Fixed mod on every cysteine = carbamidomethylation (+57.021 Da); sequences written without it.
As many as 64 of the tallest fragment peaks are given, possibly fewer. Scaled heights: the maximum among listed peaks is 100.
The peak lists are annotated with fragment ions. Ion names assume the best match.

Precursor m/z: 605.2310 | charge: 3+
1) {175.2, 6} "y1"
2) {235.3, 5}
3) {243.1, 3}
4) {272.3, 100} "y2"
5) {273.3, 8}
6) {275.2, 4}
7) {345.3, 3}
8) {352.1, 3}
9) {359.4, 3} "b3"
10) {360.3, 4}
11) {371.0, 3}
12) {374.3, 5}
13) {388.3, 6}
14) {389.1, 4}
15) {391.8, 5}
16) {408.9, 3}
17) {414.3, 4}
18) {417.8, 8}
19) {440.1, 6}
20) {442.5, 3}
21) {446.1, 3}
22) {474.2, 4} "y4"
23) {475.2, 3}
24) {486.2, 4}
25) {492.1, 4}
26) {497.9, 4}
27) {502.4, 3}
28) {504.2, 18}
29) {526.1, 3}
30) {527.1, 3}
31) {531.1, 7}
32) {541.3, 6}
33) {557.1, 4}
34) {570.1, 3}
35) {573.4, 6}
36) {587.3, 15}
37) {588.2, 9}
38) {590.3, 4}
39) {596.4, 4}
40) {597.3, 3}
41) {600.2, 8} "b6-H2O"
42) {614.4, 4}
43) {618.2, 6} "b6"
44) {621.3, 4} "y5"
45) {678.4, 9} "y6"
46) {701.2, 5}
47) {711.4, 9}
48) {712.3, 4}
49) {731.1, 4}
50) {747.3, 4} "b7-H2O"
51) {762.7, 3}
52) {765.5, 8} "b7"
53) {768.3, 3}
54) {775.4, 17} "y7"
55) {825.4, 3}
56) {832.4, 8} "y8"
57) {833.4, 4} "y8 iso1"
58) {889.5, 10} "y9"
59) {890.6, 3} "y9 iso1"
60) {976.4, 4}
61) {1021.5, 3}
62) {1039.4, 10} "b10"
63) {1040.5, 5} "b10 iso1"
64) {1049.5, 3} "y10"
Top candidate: KDDGDSM[Oxidation]CGGPGM[Oxidation]SDPR (prob. 99%)
Calculated monoisotopic mass: 1812.6713 Da
Intensity explained: 49%
Source protein: CLIP-associating protein 2 (CLASP2, O75122)
Location: 969-985
Species: Homo sapiens
Precursor neutral mass: 1812.671 Da

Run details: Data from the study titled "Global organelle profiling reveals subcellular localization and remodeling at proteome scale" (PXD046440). Organisms in this study: Homo sapiens and Human coronavirus OC43. Experimental condition: strain: HEK293; material: cells. Digestion protease: trypsin. How were the spectra acquired? On Orbitrap Fusion Lumos, using HCD. Fragment tolerance: 0.5 m/z.